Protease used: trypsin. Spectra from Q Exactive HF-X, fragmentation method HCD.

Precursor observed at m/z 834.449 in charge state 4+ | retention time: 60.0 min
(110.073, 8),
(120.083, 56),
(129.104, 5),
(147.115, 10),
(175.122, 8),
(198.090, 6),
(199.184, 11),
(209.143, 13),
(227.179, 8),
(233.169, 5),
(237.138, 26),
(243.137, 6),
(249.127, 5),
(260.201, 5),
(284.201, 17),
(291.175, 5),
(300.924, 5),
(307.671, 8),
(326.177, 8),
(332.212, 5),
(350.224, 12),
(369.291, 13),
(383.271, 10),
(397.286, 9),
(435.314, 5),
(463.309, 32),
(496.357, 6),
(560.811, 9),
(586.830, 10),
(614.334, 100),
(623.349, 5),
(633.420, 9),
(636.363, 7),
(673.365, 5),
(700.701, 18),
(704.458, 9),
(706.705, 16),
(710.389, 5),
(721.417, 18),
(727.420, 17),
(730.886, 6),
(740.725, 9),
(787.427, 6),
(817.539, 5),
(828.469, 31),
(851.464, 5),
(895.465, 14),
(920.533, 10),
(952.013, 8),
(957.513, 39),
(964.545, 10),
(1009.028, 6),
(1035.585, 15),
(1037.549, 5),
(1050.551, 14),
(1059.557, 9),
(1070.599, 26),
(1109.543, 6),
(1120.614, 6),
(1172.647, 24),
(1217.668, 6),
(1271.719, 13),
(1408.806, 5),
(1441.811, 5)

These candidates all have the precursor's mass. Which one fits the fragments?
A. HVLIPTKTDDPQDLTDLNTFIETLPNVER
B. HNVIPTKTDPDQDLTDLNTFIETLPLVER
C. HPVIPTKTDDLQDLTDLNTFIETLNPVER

The answer is HVLIPTKTDDPQDLTDLNTFIETLPNVER, option A. b and y ions matched to peaks: 21 for A, 1 for B and 16 for C.

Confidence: 99%
Peak identities: 110.073: imm(H), 120.083: imm(F), 175.122: y1, 209.143: a2, 237.138: b2, 243.137: int(IE), 249.127: int(TF), 307.671: y5^2, 332.212: b3-H2O, 350.224: b3, 435.314: a4, 463.309: b4, 560.811: b10^2, 614.334: y5, 673.365: b12^2, 706.705: b19^3, 710.389: y6-NH3, 727.420: y6, 730.886: b13^2, 787.427: b14^2, 828.469: y7, 895.465: b16^2, 952.013: b17^2, 957.513: y8, 1009.028: b18^2, 1050.551: b19-H2O^2, 1059.557: b19^2, 1070.599: y9, 1120.614: b10, 1217.668: b11
Probably mixed in: LIGIVHALEVSEFIK, 2+, precursor 834.50. Ions: 147.115: y1, 227.179: b2, 260.201: y2, 284.201: b3, 397.286: b4, 496.357: b5, 623.349: y5, 633.420: b6, 704.458: b7, 817.539: b8, 851.464: y7, 964.545: y8, 1035.585: y9, 1172.647: y10, 1271.719: y11, 1408.806: b13